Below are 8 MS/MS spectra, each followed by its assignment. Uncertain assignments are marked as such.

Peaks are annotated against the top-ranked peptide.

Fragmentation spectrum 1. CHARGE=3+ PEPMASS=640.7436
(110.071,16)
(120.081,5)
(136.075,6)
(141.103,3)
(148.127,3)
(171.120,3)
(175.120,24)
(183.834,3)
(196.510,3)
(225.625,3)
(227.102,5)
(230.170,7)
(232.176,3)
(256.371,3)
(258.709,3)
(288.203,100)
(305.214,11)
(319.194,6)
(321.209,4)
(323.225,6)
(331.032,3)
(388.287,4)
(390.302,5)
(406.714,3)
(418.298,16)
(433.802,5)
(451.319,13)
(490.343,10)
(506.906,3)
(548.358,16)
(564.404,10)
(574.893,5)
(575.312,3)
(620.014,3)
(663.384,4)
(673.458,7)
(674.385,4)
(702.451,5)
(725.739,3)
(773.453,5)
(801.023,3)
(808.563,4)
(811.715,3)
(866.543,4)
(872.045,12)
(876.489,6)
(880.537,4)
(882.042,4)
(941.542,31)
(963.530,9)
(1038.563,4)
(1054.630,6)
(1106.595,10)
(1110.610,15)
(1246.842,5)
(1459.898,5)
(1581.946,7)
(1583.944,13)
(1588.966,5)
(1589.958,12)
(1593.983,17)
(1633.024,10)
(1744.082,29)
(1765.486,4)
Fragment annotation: -
Candidate: unidentified

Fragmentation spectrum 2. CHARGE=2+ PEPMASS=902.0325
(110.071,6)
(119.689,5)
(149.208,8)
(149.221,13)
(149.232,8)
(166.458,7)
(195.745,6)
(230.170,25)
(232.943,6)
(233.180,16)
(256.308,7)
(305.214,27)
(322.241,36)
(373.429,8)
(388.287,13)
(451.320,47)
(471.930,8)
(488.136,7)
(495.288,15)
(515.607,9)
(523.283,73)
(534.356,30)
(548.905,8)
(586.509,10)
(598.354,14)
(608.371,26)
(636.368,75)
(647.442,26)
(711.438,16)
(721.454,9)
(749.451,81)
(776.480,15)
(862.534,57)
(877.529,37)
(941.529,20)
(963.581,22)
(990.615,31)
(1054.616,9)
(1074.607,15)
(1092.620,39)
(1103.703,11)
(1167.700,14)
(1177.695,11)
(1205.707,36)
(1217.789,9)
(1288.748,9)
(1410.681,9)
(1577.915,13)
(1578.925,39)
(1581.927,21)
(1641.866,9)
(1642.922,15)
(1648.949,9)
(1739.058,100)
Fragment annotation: y1 +K(tmtpro) = 451.320, y2 +M(ox) = 598.354, y3 +L = 711.438, y5 +TE = 941.529, y6 +I = 1054.616, y7 +I = 1167.700, b1 +(tmtpro)-W(diox) = 523.283, b2 +I = 636.368, b3 +I = 749.451, b4 +I = 862.534, b5 +T = 963.581, b6 +E = 1092.620, b7 +L = 1205.707, y2-CH4SO = 534.356, y3-CH4SO = 647.442, y4-CH4SO = 776.480, y5-CH4SO = 877.529, y6-CH4SO = 990.615, y7-CH4SO = 1103.703, b6-H2O = 1074.607, b8-CH4SO = 1288.748, a1 = 495.288, a2 = 608.371, a3 = 721.454, whole tag = 305.214
Candidate: (tmtpro)-W(diox)IIITELM(ox)K(tmtpro) (probable)
PTMs: a TMTpro tag on the N-terminus, dioxidation on W1, oxidation on M8 and a TMTpro tag on K9
Elemental formula: C71[13C]14H141N13[15N]4O22S
Matched intensity: 63%
Bond coverage: 8 of 8
Order not fixed by the main ion series: none

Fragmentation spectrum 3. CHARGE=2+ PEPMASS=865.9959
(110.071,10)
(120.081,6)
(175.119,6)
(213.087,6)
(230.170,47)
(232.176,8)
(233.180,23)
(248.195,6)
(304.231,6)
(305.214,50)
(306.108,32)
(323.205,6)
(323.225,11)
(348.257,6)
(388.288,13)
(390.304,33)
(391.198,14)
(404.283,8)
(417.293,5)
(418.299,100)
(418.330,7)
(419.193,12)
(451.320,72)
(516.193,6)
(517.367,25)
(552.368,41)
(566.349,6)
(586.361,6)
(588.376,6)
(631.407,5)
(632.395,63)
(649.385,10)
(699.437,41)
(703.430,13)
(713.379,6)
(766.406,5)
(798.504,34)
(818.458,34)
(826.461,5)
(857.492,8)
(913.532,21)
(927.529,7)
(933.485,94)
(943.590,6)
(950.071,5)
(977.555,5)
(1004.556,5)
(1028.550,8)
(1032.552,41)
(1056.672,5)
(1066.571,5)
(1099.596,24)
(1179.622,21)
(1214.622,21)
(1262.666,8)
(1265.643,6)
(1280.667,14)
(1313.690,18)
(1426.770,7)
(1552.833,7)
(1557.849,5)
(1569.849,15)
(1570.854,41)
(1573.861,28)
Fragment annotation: y1 +K(tmtpro) = 451.320, y2 +T = 552.368, y3 +F = 699.437, y4 +V = 798.504, y5 +D = 913.532, y6 +D = 1028.550, y7 +A = 1099.596, y8 +D = 1214.622, y9 +V = 1313.690, b1 +(tmtpro)-L = 418.299, b2 +V = 517.367, b3 +D = 632.395, b4 +A = 703.430, b5 +D = 818.458, b6 +D = 933.485, b7 +V = 1032.552, b8 +F = 1179.622, b9 +T = 1280.667, b9-H2O = 1262.666, a1 = 390.304, a7 = 1004.556, immonium F = 120.081, whole tag = 305.214
Candidate: (tmtpro)-LVDADDVFTK(tmtpro) (secure)
PTMs: a TMTpro tag on the N-terminus and a TMTpro tag on K10
Elemental formula: C66[13C]14H129N13[15N]4O24
Matched intensity: 65%
Bond coverage: 9 of 9
Order not fixed by the main ion series: none

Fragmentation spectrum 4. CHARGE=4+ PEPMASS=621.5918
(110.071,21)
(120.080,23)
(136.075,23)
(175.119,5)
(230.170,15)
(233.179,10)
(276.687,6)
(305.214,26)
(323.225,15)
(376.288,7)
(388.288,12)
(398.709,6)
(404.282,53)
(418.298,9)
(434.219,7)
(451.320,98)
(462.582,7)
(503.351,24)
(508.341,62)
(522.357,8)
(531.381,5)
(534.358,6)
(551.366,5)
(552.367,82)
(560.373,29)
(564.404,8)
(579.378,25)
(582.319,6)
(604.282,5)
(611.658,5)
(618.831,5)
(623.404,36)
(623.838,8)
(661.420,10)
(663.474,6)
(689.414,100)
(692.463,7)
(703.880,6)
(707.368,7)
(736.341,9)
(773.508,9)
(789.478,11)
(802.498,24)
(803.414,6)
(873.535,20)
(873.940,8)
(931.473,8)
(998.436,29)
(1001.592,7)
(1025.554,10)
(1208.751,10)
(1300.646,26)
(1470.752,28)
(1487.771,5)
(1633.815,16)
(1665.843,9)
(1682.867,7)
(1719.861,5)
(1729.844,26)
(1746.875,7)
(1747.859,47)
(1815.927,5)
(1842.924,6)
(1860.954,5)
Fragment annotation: -
Candidate: no confident match

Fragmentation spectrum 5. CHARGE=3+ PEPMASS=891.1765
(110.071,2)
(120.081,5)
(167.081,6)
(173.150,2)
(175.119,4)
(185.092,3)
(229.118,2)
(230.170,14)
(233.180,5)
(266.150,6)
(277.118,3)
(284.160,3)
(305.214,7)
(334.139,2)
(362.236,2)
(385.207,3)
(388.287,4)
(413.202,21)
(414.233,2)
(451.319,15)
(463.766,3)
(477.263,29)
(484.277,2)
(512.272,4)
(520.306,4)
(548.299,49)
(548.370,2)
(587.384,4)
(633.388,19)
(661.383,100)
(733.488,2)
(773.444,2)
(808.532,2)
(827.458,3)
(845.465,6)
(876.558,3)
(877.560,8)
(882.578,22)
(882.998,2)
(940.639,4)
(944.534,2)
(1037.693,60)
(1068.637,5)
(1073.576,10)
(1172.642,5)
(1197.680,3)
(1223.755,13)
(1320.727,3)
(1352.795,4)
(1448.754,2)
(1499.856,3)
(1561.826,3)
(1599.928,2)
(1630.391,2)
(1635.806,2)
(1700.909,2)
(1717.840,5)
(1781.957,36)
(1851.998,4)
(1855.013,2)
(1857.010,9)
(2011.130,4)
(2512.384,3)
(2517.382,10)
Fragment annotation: y1 +K(tmtpro) = 451.319, y3 +GK(tmtpro) = 940.639, y4 +P = 1037.693, y6 +GE = 1223.755, y7 +E = 1352.795, y8 +F = 1499.856, y13 = 2011.130, b1 +(tmtpro)-G = 362.236, b2 +D = 477.263, b3 +A = 548.299, b4 +I = 661.383, b6 +PS = 845.465, b7 +V = 944.534, b8 +E = 1073.576, b9 +V = 1172.642, b11 +FE = 1448.754, b6-H2O = 827.458, a3 = 520.306, a4 = 633.388, int. PS-H2O = 167.081, int. PS = 185.092, int. VE = 229.118, int. PSV-H2O = 266.150, int. FE = 277.118, int. PSV = 284.160, int. FEG = 334.139, int. PSVE = 413.202, int. PSVEV = 512.272, int. PGK(tmtpro) = 587.384, immonium F = 120.081, whole tag = 305.214
Candidate: (tmtpro)-GDAIPSVEVFEGEPGK(tmtpro)K(tmtpro) (secure)
PTMs: a TMTpro tag on the N-terminus, a TMTpro tag on K16 and a TMTpro tag on K17
Elemental formula: C102[13C]21H198N22[15N]6O36
Matched intensity: 70%
Bond coverage: 13 of 16
Order not fixed by the main ion series: P5-S6, G12-E13, G15-K16

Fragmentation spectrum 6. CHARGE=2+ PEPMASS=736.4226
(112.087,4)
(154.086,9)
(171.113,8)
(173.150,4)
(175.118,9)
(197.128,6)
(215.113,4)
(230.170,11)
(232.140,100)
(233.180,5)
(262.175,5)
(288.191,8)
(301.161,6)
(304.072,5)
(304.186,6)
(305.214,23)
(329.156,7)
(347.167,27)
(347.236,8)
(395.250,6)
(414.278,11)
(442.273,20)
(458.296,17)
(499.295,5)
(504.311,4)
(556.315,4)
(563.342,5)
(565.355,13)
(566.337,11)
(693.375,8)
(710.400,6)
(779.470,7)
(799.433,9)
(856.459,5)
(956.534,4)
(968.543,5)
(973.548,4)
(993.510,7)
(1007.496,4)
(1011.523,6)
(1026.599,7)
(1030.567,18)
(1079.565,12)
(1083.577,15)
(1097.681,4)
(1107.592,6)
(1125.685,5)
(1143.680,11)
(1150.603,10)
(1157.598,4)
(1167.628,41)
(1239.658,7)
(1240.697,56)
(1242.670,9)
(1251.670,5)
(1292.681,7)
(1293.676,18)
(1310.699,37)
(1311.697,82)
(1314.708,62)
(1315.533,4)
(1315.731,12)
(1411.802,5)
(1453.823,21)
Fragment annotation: y1 +R = 175.118, y2 +G = 232.140, y3 +N(deam) = 347.167, y4 +K(tmtpro) = 779.470, y6 +GH = 973.548, y7 +G = 1030.567, b1 +(tmtpro)-H = 442.273, b2 +G = 499.295, b3 +G = 556.315, b4 +H = 693.375, b5 +K(tmtpro) = 1125.685, b5²⁺ = 563.342, b6 +N(deam) = 1240.697, y2-NH3 = 215.113, y3-H2O = 329.156, a1 = 414.278, a5 = 1097.681, immonium R-NH3 = 112.087, whole tag = 305.214
Candidate: (tmtpro)-HGGHK(tmtpro)N(deam)GR (secure)
PTMs: a TMTpro tag on the N-terminus, a TMTpro tag on K5 and deamidation on N6
Elemental formula: C50[13C]14H104N18[15N]4O17
Matched intensity: 37%
Bond coverage: 7 of 7
Order not fixed by the main ion series: none

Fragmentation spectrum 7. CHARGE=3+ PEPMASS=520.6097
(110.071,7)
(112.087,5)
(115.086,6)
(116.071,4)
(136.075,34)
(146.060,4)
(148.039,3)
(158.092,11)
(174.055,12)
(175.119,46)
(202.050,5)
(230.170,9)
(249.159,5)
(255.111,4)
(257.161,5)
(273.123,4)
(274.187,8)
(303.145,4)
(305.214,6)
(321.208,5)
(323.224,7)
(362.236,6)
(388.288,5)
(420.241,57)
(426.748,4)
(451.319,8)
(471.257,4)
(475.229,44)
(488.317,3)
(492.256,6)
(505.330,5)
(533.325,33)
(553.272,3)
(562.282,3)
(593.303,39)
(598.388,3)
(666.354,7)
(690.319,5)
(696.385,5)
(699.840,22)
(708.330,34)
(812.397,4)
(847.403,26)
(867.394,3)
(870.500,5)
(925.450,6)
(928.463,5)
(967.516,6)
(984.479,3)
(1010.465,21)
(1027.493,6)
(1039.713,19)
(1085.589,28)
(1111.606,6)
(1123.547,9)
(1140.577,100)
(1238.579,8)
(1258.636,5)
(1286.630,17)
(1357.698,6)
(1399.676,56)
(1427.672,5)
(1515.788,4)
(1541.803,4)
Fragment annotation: y1 +R = 175.119, y2 +V = 274.187, y3 +W(diox) = 492.256, y4 +T = 593.303, y5 +D = 708.330, y7 +YR = 1027.493, y8 +L = 1140.577, b1 +(tmtpro)-D = 420.241, b2 +L = 533.325, b3 +Y = 696.385, b4²⁺ +R = 426.748, b5 +D = 967.516, b7 +TW(diox) = 1286.630, y1-NH3 = 158.092, y2-NH3 = 257.161, y3-NH3 = 475.229, y5-H2O = 690.319, y6-NH3 = 847.403, y7-NH3 = 1010.465, y8-NH3 = 1123.547, y8-NH3²⁺ = 562.282, a2 = 505.330, a7 = 1258.636, immonium R-NH3 = 112.087, immonium Y = 136.075, whole tag = 305.214
Candidate: (tmtpro)-DLYRDTW(diox)VR (probable)
PTMs: a TMTpro tag on the N-terminus and dioxidation on W7
Elemental formula: C63[13C]7H107N17[15N]2O21
Matched intensity: 64%
Bond coverage: 8 of 8
Order not fixed by the main ion series: none

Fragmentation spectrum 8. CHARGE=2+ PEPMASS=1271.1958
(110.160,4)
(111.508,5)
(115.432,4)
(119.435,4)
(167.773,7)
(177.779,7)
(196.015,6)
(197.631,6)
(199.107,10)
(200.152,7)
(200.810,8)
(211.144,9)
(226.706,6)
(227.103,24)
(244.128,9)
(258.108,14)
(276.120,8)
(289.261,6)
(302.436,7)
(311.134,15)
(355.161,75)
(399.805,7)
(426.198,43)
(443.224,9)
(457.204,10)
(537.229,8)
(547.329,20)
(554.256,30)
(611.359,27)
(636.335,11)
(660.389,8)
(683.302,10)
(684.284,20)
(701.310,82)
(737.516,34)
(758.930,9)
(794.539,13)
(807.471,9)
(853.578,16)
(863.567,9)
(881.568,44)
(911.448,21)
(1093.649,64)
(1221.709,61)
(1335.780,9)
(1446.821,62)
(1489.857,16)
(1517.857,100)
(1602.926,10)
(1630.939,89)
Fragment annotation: y2 +QE = 276.120, y6 = 701.310, y8 +PL = 911.448, b1 +(tmtpro)-K(tmtpro) = 737.516, b2 +G = 794.539, b3 +S = 881.568, b5 +PD = 1093.649, b6 +Q = 1221.709, b8 +PQ = 1446.821, b9 +A = 1517.857, b10 +L = 1630.939, y2-H2O = 258.108, y4-H2O = 457.204, y6-H2O = 683.302, y6-NH3 = 684.284, b3-H2O = 863.567, a3 = 853.578, a9 = 1489.857, int. PE-CO = 199.107, int. LP = 211.144, int. PE = 227.103, int. PEQ = 355.161, int. PEQA = 426.198, int. PEQAQ = 554.256, int. PLPEQA = 636.335
Candidate: (tmtpro)-K(tmtpro)GSPDQPQALPLPEQAQE (secure)
PTMs: a TMTpro tag on the N-terminus and a TMTpro tag on K1
Elemental formula: C99[13C]14H183N25[15N]4O36
Matched intensity: 80%
Bond coverage: 10 of 17
Order not fixed by the main ion series: P4-D5, P7-Q8, P11-L12, P13-A16, Q17-E18

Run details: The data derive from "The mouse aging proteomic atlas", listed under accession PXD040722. Species of origin: Mus musculus. Proteins were cut into peptides with trypsin. The instrument in this experiment was Orbitrap Fusion Lumos.